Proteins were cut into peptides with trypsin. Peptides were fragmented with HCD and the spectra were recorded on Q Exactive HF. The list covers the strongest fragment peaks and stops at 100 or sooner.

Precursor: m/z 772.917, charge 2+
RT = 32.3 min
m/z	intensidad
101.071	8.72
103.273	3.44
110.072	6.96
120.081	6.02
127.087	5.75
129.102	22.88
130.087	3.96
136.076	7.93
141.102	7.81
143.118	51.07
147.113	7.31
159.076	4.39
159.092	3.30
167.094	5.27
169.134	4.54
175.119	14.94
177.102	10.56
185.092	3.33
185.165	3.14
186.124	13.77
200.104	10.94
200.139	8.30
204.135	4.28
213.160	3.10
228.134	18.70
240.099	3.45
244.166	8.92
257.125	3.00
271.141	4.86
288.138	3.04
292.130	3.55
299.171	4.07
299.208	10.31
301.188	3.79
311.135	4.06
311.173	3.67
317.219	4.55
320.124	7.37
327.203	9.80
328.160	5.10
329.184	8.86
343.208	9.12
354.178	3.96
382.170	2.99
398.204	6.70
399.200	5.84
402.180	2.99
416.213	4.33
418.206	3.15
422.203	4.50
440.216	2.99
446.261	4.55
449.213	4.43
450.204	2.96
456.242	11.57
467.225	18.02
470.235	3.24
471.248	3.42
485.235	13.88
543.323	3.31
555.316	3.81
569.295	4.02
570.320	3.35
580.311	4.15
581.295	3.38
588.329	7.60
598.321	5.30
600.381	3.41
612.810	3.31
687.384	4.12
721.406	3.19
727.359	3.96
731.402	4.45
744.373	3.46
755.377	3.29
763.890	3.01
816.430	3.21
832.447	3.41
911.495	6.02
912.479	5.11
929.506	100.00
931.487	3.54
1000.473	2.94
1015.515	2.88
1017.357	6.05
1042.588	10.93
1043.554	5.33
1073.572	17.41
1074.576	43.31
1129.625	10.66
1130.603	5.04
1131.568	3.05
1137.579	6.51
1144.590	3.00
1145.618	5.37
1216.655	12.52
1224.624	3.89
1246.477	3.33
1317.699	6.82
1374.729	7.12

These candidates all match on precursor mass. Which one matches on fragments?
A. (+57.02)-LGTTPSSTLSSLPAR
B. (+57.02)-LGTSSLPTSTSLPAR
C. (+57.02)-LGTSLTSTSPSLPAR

(+57.02)-LGTSSLPTSTSLPAR, candidate B.

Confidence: 85%
Assigned peaks: 929.506 (y9) | 143.118 (a1) | 228.134 (b2) | 175.119 (y1) | 485.235 (b5-H2O) | 1216.655 (y12) | 1042.588 (y10) | 1129.625 (y11) | 343.208 (y3) | 329.184 (b3) | 200.139 (a2) | 1374.729 (y14) | 1317.699 (y13) | 398.204 (b4-H2O) | 911.495 (y9-H2O) | 598.321 (b6-H2O) | 912.479 (y9-NH3) | 731.402 (y7) | 159.076 (internal-GT) | 416.213 (b4) | 301.188 (a3) | 311.173 (b3-H2O) | 832.447 (y8) | 543.323 (y5)